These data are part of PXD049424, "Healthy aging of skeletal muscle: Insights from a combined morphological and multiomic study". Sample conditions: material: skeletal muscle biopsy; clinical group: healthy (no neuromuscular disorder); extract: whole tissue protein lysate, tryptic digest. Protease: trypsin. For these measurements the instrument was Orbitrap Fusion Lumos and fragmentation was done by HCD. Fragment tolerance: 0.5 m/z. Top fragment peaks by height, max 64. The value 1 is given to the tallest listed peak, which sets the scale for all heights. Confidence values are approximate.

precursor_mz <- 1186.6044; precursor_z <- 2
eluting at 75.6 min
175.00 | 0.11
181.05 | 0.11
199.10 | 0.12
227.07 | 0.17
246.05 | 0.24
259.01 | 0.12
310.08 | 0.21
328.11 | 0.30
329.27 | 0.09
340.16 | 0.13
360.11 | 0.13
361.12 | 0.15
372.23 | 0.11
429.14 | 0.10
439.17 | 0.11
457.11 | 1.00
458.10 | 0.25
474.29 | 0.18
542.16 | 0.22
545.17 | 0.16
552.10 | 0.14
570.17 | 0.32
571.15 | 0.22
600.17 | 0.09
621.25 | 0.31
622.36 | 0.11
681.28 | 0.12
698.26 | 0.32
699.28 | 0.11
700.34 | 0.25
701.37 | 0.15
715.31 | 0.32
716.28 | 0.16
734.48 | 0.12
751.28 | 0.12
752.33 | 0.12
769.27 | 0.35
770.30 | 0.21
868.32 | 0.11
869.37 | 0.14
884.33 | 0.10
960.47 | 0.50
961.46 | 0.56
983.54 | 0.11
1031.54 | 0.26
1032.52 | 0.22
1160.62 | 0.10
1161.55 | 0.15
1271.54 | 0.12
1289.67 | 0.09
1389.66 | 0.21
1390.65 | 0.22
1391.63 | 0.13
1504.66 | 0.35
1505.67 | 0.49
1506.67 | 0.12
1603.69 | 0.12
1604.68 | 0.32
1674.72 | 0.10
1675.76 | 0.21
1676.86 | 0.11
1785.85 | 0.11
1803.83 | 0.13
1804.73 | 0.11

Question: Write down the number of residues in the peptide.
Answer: Residue count: 21.

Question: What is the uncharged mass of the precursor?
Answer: 2371.194 Da, i.e. (m/z − 1.00728) × 2.

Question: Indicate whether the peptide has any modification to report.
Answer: No modifications to list.

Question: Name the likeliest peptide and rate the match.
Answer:
1) PTEEIQAVDTQEAPEIFLDVK, 98%

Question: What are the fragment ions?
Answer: 246.05 y2; 361.12 y3; 474.29 y4; 621.25 y5; 734.48 y6; 960.47 y8; 1031.54 y9; 1160.62 y10; 1389.66 y12; 1504.66 y13; 1603.69 y14; 1674.72 y15; 199.10 b2; 328.11 b3; 457.11 b4; 570.17 b5; 698.26 b6; 769.27 b7; 868.32 b8; 983.54 b9; 1271.54 y11-NH3; 1785.85 y16-NH3; 181.05 b2-H2O; 310.08 b3-H2O; 439.17 b4-H2O; 552.10 b5-H2O; 681.28 b6-NH3; 751.28 b7-H2O; 429.14 a4; 542.16 a5; 458.10 b4 isotope; 622.36 y5 isotope; 699.28 b6 isotope; 770.30 b7 isotope; 1390.65 y12 isotope